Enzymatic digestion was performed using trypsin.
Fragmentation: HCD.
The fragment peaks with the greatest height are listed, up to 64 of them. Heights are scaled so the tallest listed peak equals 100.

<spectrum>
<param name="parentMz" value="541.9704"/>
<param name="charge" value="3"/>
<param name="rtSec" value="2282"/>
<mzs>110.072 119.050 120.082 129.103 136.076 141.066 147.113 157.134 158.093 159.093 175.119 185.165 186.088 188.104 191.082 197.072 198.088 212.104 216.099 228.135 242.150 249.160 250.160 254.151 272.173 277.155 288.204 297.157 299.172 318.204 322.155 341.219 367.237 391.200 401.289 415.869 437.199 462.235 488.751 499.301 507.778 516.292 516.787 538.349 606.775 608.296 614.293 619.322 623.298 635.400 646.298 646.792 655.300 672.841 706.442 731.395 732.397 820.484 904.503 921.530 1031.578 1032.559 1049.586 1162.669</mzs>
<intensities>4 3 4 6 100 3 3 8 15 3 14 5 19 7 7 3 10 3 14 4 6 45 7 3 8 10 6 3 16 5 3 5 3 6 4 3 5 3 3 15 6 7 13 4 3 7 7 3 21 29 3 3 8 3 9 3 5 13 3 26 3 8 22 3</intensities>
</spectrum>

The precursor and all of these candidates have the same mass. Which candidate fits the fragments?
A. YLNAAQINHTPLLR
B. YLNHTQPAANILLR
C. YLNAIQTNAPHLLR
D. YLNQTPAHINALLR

Candidate C.

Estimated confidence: 99%
Annotated peaks:
175.12 → y1
288.20 → y2
401.29 → y3
538.35 → y4
635.40 → y5
318.20 → y5(2+)
706.44 → y6
820.48 → y7
921.53 → y8
1049.59 → y9
1162.67 → y10
277.16 → b2
391.20 → b3
462.24 → b4
158.09 → y1-NH3
904.50 → y8-NH3
1031.58 → y9-H2O
1032.56 → y9-NH3
516.29 → y9-H2O(2+)
516.79 → y9-NH3(2+)
249.16 → a2
186.09 → internal-NA
188.10 → internal-TN-CO
198.09 → internal-TN-H2O
216.10 → internal-TN
228.14 → internal-LN
242.15 → internal-IQ
299.17 → internal-LNA
110.07 → imm(H)
136.08 → imm(Y)